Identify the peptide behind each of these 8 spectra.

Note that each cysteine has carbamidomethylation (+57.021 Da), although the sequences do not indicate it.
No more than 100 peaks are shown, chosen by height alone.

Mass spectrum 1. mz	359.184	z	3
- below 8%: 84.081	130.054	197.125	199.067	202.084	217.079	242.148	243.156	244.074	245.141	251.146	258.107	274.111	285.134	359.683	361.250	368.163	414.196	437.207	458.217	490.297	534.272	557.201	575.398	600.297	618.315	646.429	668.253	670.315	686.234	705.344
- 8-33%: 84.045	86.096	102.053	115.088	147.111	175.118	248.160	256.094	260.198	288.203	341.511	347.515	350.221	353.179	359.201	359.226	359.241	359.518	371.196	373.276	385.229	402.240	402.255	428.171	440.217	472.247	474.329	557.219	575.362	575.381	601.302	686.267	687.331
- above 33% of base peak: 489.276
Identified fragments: 84.05 -> Imm-E-H2O | 86.10 -> Imm-L/I | 175.12 -> y1+ | 217.08 -> internal-ES | 242.15 -> b3+ | 245.14 -> y4++ | 258.11 -> internal-AGE | 288.20 -> y2+ | 353.18 -> y6++ | 371.20 -> b4+ | 402.24 -> y3+ | 437.21 -> y8-H2O++ | 440.22 -> b5-H2O+ | 458.22 -> b5+ | 472.25 -> y4-NH3+ | 489.28 -> y4+ | 600.30 -> y5-H2O+ | 601.30 -> y5-NH3+ | 618.32 -> y5+ | 687.33 -> y6-H2O+ | 705.34 -> y6+
Putative peptide: LAGESESNLR
Confidence: 0.99
Bond coverage: 7 of 9
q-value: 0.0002
Protein's organism: Homo sapiens
Neutral mass: 1074.530 Da

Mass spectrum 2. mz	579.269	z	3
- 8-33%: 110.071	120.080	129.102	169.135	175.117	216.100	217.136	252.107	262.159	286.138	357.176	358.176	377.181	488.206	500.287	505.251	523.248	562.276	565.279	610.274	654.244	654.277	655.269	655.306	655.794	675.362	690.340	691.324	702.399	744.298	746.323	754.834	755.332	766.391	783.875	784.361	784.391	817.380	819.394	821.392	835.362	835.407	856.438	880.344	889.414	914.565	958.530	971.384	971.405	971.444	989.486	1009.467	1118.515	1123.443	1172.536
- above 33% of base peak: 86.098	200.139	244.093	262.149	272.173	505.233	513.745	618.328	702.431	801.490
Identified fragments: 86.10 -> Imm-L/I | 110.07 -> Imm-H | 120.08 -> Imm-F | 175.12 -> y1+ | 200.14 -> a2+ | 262.15 -> y2+ | 357.18 -> internal-LQD | 377.18 -> y3+ | 488.21 -> y4-NH3+ | 505.23 -> y4+ | 618.33 -> y5+ | 655.31 -> y10++ | 746.32 -> y12-NH3++ | 754.83 -> y12++ | 755.33 -> y12++ 13C | 971.41 -> b8+ | 1009.47 -> y8+ | 1172.54 -> y9+
Putative peptide: NLQAHYEDFLQDSR
Confidence: 0.99
Bond coverage: 10 of 13
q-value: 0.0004
Protein's organism: Homo sapiens
Neutral mass: 1734.785 Da

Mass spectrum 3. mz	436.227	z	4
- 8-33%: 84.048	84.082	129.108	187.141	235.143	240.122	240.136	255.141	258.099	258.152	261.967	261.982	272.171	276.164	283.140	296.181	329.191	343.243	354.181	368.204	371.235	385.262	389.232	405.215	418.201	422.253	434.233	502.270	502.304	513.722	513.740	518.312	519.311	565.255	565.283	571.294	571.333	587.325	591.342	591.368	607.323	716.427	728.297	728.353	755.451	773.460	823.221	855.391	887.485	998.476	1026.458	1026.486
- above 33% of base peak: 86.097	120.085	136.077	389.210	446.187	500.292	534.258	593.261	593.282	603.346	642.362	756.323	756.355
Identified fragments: 86.10 -> Imm-L/I | 136.08 -> Imm-Y | 389.21 -> y4+ | 502.30 -> y5+ | 513.74 -> b9++ | 593.26 -> b5+ | 603.35 -> y6+ | 716.43 -> y7+ | 755.45 -> y8-H2O+ | 756.32 -> b6+ | 773.46 -> y8+ | 855.39 -> b7+ | 887.49 -> y9+ | 1026.46 -> b9+
Putative peptide: DRSSFYVNGLTLGGQK
Confidence: 0.99
Bond coverage: 8 of 15
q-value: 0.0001
Protein's organism: Homo sapiens
Neutral mass: 1740.879 Da

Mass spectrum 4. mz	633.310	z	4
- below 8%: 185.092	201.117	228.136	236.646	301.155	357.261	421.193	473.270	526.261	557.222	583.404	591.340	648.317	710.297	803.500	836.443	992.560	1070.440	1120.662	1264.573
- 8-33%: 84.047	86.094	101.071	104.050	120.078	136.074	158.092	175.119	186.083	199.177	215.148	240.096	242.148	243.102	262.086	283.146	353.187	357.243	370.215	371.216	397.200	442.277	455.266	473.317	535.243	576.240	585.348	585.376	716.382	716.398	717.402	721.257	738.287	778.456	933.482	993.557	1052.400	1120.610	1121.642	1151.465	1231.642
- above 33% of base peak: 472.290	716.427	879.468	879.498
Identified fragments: 86.09 -> Imm-L/I | 101.07 -> Imm-Q | 104.05 -> Imm-M | 136.07 -> Imm-Y | 158.09 -> a2+ | 175.12 -> y1+ | 185.09 -> internal-PS | 228.14 -> y4-NH3++ | 236.65 -> y4++ | 242.15 -> internal-IQ | 262.09 -> internal-TC | 455.27 -> y4-NH3+ | 472.29 -> y4+ | 557.22 -> b6-H2O+ | 585.38 -> y5+ | 710.30 -> a7+ | 716.40 -> y6+ | 717.40 -> y6+ 13C | 721.26 -> b7-NH3+ | 738.29 -> b7+ | 879.47 -> y7+ | 992.56 -> y8+ | 1052.40 -> b10-H2O+ | 1120.61 -> y9+ | 1151.47 -> b11-H2O+ | 1231.64 -> y10-NH3+
Putative peptide: NAGATCYMNSVIQQLYMIPSIR
Confidence: 0.90
Bond coverage: 8 of 21
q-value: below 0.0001
Neutral mass: 2529.211 Da

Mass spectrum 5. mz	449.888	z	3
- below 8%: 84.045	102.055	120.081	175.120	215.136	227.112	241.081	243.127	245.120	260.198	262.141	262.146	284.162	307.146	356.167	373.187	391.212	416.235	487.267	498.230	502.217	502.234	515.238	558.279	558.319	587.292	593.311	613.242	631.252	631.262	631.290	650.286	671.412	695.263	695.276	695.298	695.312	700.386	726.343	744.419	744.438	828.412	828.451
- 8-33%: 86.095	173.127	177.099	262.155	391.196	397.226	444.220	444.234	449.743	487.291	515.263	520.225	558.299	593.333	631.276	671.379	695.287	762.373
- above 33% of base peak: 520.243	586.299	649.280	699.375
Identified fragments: 84.05 -> Imm-E-H2O | 86.10 -> Imm-L/I | 102.06 -> Imm-E | 175.12 -> y1+ | 227.11 -> b2-NH3+ | 245.12 -> y2-NH3+ | 262.16 -> y2+ | 373.19 -> y3-H2O+ | 391.20 -> y3+ | 444.22 -> b4+ | 487.27 -> a5+ | 498.23 -> b5-NH3+ | 502.22 -> y4-H2O+ | 515.26 -> b5+ | 520.24 -> y4+ | 558.30 -> a6+ | 586.30 -> b6+ | 631.26 -> y5-H2O+ | 649.28 -> y5+ | 650.29 -> y5+ 13C | 699.38 -> b7+ | 762.37 -> y6+ | 828.41 -> b8+
Putative peptide: SRAEAALEEESR
Confidence: 0.99
Bond coverage: 8 of 11
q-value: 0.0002
Protein's organism: Homo sapiens
Neutral mass: 1346.642 Da

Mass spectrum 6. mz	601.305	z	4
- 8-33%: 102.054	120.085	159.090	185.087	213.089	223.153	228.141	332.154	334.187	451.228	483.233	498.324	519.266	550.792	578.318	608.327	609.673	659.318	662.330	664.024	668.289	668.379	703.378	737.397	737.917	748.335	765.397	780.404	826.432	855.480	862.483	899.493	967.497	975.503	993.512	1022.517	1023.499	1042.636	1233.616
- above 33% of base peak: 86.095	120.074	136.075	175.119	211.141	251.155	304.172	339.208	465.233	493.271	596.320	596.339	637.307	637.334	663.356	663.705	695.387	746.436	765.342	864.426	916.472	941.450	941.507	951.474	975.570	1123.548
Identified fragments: 86.10 -> Imm-L/I | 102.05 -> Imm-E | 159.09 -> Imm-W | 175.12 -> y1+ | 223.15 -> a2+ | 251.16 -> b2+ | 451.23 -> y3+ | 465.23 -> b4-H2O+ | 483.23 -> b4+ | 578.32 -> b5-H2O+ | 596.32 -> b5+ | 637.31 -> y4+ | 695.39 -> b6+ | 748.34 -> y5-NH3+ | 826.43 -> b7+ | 864.43 -> y6+ | 941.45 -> b8+ | 951.47 -> y7+ | 967.50 -> b17-H2O++ | 1022.52 -> y8+ | 1123.55 -> y9+ | 1233.62 -> y10-H2O+
Putative peptide: HLMTLVMDPLQTASVQWFER
Confidence: 0.99
Bond coverage: 13 of 19
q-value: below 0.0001
Protein's organism: Homo sapiens
Neutral mass: 2401.191 Da

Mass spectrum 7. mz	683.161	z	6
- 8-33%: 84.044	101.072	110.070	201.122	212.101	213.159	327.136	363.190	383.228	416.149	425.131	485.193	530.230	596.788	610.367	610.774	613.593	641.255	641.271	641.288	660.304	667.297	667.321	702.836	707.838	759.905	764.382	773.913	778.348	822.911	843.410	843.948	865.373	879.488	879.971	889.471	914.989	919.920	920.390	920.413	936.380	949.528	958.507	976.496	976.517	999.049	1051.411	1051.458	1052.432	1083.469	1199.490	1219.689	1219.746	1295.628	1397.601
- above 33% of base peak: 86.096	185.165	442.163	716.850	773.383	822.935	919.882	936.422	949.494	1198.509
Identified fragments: 84.04 -> Imm-E-H2O | 86.10 -> Imm-L/I | 101.07 -> Imm-Q | 110.07 -> Imm-H | 185.17 -> a2+ | 213.16 -> b2+ | 363.19 -> y3+ | 442.16 -> internal-PNDD | 613.59 -> y16+++ | 641.26 -> internal-PNDDAQ | 641.27 -> y5+ | 707.84 -> b13-H2O++ | 716.85 -> b13++ | 764.38 -> b14-H2O++ | 773.38 -> b14++ | 778.35 -> y6+ | 822.91 -> b15++ | 865.37 -> y7+ | 914.99 -> b17++ | 919.88 -> y16++ | 920.39 -> y16++ 13C | 936.42 -> y8+ | 949.49 -> b18-H2O++ | 958.51 -> b18++ | 999.05 -> b19-H2O++ | 1051.46 -> y9+ | 1198.51 -> y10+ | 1295.63 -> b12+ | 1397.60 -> y12+
Putative peptide: LVLGTHTSDEQNHLVIASVQLPNDDAQFDASHYDSEK
Confidence: 0.90
Bond coverage: 16 of 36
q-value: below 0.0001
Protein's organism: Homo sapiens
Neutral mass: 4092.922 Da

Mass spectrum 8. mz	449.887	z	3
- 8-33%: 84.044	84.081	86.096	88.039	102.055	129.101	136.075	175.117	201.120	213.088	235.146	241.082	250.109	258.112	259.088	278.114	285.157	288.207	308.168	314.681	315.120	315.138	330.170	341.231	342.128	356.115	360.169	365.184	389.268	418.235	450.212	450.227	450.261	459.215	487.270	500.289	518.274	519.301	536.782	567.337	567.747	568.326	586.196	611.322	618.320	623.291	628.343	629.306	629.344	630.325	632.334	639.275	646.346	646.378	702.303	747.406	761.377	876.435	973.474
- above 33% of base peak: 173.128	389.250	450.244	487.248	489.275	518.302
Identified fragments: 84.04 -> Imm-E-H2O | 86.10 -> Imm-L/I | 88.04 -> Imm-D | 102.06 -> Imm-E | 173.13 -> a2+ | 175.12 -> y1+ | 201.12 -> b2+ | 288.21 -> y2+ | 314.68 -> y5-H2O++ | 330.17 -> b3+ | 389.25 -> y3+ | 459.22 -> b4+ | 500.29 -> y4-H2O+ | 518.30 -> y4+ | 519.30 -> y4+ 13C | 628.34 -> y5-H2O+ | 646.35 -> y5+ | 702.30 -> b6+ | 761.38 -> y6+
Putative peptide: SLEEQDQETLR
Confidence: 0.99
Bond coverage: 9 of 10
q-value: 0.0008
Protein's organism: Homo sapiens
Neutral mass: 1346.639 Da

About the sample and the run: This one is from Homo sapiens. Peptides were produced with trypsin as the protease. What were the spectra measured on? TripleTOF 5600.